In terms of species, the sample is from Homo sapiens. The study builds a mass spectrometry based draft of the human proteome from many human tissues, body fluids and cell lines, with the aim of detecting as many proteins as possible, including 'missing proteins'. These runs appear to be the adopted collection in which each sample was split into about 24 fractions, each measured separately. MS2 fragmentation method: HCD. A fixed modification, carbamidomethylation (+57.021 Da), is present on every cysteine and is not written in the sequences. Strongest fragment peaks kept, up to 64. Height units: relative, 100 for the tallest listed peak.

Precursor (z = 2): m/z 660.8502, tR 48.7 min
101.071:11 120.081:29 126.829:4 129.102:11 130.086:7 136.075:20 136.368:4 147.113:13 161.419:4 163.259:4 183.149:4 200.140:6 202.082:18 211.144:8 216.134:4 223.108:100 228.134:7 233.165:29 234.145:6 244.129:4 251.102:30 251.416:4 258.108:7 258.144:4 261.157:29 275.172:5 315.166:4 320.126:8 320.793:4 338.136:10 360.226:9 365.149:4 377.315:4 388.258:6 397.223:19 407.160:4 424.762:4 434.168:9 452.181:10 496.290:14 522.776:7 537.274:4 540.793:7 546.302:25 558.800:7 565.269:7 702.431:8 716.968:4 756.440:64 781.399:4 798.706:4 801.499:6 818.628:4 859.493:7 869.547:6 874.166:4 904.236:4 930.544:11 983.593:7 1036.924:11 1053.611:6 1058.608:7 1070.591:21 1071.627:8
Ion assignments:
y1: 147.11
y2: 261.16
y3: 360.23
y4: 546.30
y6: 756.44
y9: 1070.59
b2: 251.10
b3: 338.14
b4: 452.18
b5: 565.27
y1-18: 129.10
y1-17: 130.09
y2-17: 244.13
b3-18: 320.13
b4-18: 434.17
a2: 223.11
internal-LP-28: 183.15
internal-NL-28: 200.14
internal-SN: 202.08
internal-LP: 211.14
internal-NL: 228.13
internal-SNL: 315.17
internal-YSN: 365.15
internal-PIW: 397.22
internal-PIWV: 496.29
imm(Y): 136.08
Suggested sequence: SYSNLPIWVNK
ID confidence: 99%
Other candidates: none found
PTMs: none
Chemical formula: C62H93N15O17
Theoretical neutral mass: 1319.6874 Da
Precursor mass error: -1.2 ppm
Cleavages seen: 8 of 10
Source protein: Cytoplasmic dynein 1 heavy chain 1 (DYNC1H1, Q14204)
Location: 892-902
Taxon: Homo sapiens
Precursor neutral mass: 1319.686 Da